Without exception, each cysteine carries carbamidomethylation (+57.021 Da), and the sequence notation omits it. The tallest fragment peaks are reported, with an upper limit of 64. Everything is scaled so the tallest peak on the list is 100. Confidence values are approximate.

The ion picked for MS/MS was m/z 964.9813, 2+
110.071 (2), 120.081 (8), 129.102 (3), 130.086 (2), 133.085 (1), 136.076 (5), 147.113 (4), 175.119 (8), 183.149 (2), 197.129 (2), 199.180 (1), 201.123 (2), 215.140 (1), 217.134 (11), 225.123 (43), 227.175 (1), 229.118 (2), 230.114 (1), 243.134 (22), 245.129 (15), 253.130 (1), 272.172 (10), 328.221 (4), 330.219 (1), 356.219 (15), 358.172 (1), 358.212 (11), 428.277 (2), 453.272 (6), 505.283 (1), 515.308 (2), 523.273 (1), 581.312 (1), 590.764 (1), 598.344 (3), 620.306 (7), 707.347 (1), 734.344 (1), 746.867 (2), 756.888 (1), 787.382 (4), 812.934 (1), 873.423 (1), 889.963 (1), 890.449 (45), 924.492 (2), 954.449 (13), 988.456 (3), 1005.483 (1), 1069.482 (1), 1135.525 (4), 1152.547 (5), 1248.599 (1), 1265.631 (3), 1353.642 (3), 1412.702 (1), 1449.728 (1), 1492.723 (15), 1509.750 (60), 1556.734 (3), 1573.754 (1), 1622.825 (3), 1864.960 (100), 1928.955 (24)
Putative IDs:
#1 [+42.0106]-SLLPFLFDYEM[+15.9949]SRPR (99%)
Elemental formula: C89H133N21O25S | Calculated mass: 1927.9502 Da | Error: -1.1 ppm | Bonds covered: 9 of 14 | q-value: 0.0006 | Source protein: Heat shock protein (SFRICE041633.2, A0A2H1X0S0) | Stretches of unproven order: S1-L2, F5-F7, Y9-M11
Ions assigned:
1509.750 y12-CH4SO
890.449 y7-CH4SO
225.123 b2-H2O
1928.955 p
243.134 b2
356.219 b3
954.449 y7
358.212 int. LPF
272.172 y2
175.119 y1
120.081 F immonium
620.306 int. PFLFD
453.272 b4
136.076 Y immonium
1152.547 y9-CH4SO
787.382 y12++
328.221 a3
1556.734 y12-NH3
598.344 y5-CH4SO
1265.631 y10-CH4SO
428.277 y3
515.308 y4
1573.754 y12
505.283 int. PFLF
215.140 a2
1412.702 y11-CH4SO
1069.482 y8
1005.483 y8-CH4SO

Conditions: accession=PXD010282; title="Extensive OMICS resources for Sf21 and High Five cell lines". The study covers Spodoptera frugiperda and Trichoplusia ni. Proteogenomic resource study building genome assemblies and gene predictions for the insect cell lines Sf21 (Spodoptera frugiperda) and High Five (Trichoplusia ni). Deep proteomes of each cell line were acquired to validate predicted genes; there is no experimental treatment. Sample conditions: strain: Sf21; material: cells; extract: tryptic peptides, high pH reversed-phase prefractionated; method: MaxQuant Andromeda peak list, HCD FTMS. Digestion: trypsin. Fragments with a clear isotope pattern were recalculated as singly charged ions.